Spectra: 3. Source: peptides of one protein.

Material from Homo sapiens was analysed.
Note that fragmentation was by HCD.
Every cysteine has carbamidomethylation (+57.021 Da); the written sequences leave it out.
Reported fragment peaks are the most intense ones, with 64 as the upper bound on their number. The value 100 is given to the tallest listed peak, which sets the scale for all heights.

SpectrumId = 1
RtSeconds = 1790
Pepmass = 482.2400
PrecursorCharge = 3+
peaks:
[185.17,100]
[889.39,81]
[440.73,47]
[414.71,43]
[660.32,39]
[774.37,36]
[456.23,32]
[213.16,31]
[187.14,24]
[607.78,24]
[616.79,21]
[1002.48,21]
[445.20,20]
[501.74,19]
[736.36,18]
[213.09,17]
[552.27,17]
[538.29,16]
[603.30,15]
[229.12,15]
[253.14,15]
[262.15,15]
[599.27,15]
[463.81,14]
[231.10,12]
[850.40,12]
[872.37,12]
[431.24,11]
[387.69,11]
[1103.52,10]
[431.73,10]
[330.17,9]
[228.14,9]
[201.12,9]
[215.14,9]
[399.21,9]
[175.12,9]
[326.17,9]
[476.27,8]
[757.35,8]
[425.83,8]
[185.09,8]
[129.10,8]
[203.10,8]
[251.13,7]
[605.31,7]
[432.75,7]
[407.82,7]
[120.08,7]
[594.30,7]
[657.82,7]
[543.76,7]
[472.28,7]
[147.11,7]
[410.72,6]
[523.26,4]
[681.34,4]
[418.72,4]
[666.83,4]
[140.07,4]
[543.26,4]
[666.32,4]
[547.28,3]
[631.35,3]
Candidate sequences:
* IVETIDNGFGHSR (0.90)
Interpreted peaks: 120.08 is imm(F), 175.12 is y1, 185.17 is a2, 187.14 is TI-CO internal, 201.12 is VE-CO internal, 203.10 is ET-CO internal, 213.09 is ET-H2O internal, 213.16 is b2, 215.14 is TI internal, 229.12 is VE internal, 231.10 is ET internal, 262.15 is y2, 330.17 is VET internal, 387.69 is y7++, 399.21 is y3, 445.20 is y8++, 456.23 is y4, 501.74 is y9++, 543.26 is y10-H2O++, 543.76 is y10-NH3++, 552.27 is y10++, 603.30 is y5, 607.78 is y11-H2O++, 616.79 is y11++, 657.82 is y12-NH3++, 660.32 is y6, 666.32 is y12++, 757.35 is y7-NH3, 774.37 is y7, 872.37 is y8-NH3, 889.39 is y8, 1002.48 is y9, 1103.52 is y10

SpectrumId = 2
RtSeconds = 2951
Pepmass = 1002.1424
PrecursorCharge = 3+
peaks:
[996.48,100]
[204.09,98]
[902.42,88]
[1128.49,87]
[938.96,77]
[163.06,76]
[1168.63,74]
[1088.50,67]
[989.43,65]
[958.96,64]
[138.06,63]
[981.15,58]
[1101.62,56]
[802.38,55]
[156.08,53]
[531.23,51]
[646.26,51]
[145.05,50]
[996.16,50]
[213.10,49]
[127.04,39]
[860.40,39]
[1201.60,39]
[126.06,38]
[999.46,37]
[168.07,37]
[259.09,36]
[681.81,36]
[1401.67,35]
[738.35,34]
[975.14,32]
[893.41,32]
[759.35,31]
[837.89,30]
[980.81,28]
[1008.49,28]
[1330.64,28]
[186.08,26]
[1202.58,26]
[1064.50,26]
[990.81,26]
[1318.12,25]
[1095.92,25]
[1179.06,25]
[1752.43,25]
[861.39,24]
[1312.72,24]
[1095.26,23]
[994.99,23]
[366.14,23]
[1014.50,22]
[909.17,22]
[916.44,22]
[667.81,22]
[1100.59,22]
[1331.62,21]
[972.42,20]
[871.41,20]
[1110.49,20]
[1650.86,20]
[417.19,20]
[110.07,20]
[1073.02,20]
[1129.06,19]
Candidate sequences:
* EEITM(ox)EHLEPHLQAEIVETIDNGFGH (0.99)
Interpreted peaks: 110.07 is imm(H), 156.08 is y1, 213.10 is y2, 259.09 is b2, 417.19 is y4, 531.23 is y5, 646.26 is y6, 681.81 is b11++, 738.35 is b12++, 759.35 is y7, 802.38 is b13++, 837.89 is b14++, 860.40 is y8, 893.41 is b15-H2O++, 902.42 is b15++, 938.96 is y17++, 958.96 is b16++, 972.42 is y9-NH3, 980.81 is precursor-CH4SO+++, 981.15 is precursor-CH4SO+++ isotope, 989.43 is y9, 996.48 is precursor-NH3+++, 999.46 is b8, 1008.49 is b17++, 1064.50 is b18-NH3++, 1073.02 is b18++, 1088.50 is y10, 1110.49 is b9-H2O, 1128.49 is b9, 1201.60 is y11, 1330.64 is y12, 1401.67 is y13

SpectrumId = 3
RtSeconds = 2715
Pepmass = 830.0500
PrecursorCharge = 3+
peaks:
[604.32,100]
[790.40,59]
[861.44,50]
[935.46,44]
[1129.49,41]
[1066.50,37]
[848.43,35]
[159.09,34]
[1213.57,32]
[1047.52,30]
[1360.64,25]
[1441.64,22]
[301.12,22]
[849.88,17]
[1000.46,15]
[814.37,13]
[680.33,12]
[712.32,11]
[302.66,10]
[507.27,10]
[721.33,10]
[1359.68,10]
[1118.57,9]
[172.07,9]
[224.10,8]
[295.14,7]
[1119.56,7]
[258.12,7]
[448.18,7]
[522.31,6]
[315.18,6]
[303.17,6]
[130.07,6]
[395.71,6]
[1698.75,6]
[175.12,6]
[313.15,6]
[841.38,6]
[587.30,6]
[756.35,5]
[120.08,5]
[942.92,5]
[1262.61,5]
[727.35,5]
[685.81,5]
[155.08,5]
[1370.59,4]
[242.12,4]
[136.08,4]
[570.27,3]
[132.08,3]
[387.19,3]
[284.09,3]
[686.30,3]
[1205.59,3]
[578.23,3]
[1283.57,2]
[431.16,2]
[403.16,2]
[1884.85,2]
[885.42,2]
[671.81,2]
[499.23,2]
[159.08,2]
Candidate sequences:
* ASRPWEGTDEPGSAWAWPGFQR (0.99)
Interpreted peaks: 120.08 is imm(F), 155.08 is PG internal, 159.08 is b2, 159.09 is imm(W), 175.12 is y1, 224.10 is PGS-H2O internal, 242.12 is PGS internal, 258.12 is AW internal, 302.66 is y5++, 303.17 is y2, 313.15 is PGSA internal, 315.18 is b3, 387.19 is y6-NH3++, 395.71 is y6++, 499.23 is PGSAW internal, 507.27 is y4, 570.27 is PGSAWA internal, 587.30 is y5-NH3, 604.32 is y5, 680.33 is y12++, 685.81 is b13++, 712.32 is b14-H2O++, 721.33 is b14++, 727.35 is b6, 790.40 is y6, 814.37 is b15++, 841.38 is b16-NH3++, 849.88 is b16++, 861.44 is y7, 885.42 is b8, 942.92 is b17++, 1000.46 is b9, 1047.52 is y8, 1118.57 is y9, 1129.49 is b10, 1205.59 is y10, 1262.61 is y11, 1283.57 is b12, 1359.68 is y12, 1370.59 is b13, 1441.64 is b14, 1698.75 is b16, 1884.85 is b17

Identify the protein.
Torsin-3A (TOR3A, Q9H497).

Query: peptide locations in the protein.
ASRPWEGTDEPGSAWAWPGFQR (26-47), EEITMEHLEPHLQAEIVETIDNGFGH (295-320), IVETIDNGFGHSR (310-322).

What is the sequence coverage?
13% coverage, from 50 of 397 residues.